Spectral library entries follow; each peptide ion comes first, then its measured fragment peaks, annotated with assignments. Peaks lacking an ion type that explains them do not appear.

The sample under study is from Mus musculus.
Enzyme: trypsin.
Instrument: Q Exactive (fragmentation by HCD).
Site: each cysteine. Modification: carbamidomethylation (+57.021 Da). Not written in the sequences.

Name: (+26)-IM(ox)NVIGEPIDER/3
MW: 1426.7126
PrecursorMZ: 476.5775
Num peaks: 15
102.055 39 immonium E
112.087 13 immonium R-NH3
158.092 15 y1-NH3+
175.118 69 y1+
287.141 42 b2+
304.161 100 y2+
315.166 30 y5++
326.170 12 int(PID)
401.184 80 b3+
419.188 27 y3+
472.258 54 a4+
500.252 55 b4+
532.271 25 y4+
629.323 71 y5+
815.386 21 y7+
Match probability: 90%